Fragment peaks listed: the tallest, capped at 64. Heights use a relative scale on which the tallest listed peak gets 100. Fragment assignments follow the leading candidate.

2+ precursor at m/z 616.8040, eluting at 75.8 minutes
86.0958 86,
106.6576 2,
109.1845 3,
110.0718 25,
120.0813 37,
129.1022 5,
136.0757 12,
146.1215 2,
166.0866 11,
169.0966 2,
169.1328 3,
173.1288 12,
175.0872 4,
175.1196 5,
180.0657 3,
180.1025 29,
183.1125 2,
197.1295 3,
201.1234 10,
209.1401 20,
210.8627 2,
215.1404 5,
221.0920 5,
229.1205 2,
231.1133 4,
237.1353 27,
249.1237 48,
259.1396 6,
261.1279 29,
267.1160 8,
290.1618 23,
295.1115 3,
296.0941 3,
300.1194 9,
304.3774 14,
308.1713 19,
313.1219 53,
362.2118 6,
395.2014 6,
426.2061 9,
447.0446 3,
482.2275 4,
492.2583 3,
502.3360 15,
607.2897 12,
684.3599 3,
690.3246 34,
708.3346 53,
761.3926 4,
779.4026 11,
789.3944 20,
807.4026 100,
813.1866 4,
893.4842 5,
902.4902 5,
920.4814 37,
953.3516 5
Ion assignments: [(166.0866, "y1 +F"), (313.1219, "y2 +M[Oxidation]"), (426.2061, "y3 +L"), (237.1353, "b2 +HV"), (308.1713, "b3 +A"), (492.2583, "b5 +PS"), (607.2897, "b6 +D"), (708.3346, "b7 +T"), (807.4026, "b8 +V"), (920.4814, "b9 +L"), (249.1237, "y2-CH4SO"), (295.1115, "y2-H2O"), (290.1618, "b3-H2O"), (690.3246, "b7-H2O"), (789.3944, "b8-H2O"), (395.2014, "b8-H2O(2+)"), (209.1401, "a2"), (779.4026, "a8"), (169.0966, "AP internal"), (173.1288, "TV-CO internal"), (183.1125, "TV-H2O internal"), (201.1234, "TV internal"), (261.1279, "LM[Oxidation] internal"), (300.1194, "PSD internal"), (86.0958, "immonium L/I"), (110.0718, "immonium H"), (120.0813, "immonium F")]
Ranking:
- HVAPSDTVLM[Oxidation]F	99%
PTMs: oxidation on M10
Precursor mass error: +2.2 ppm
Explained intensity: 80%
Bond coverage: 8 of 10
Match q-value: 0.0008
Protein match: RNA polymerase-associated protein CTR9 homolog (CTR9, Q6PD62)
Measured neutral mass: 1231.593 Da
Order not shown by the fragments: H1-V2, P4-S5

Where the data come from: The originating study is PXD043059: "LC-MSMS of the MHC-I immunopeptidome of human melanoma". Sample origin: Homo sapiens. The experiment did not involve protease digestion of the sample. Recorded on orbitrap.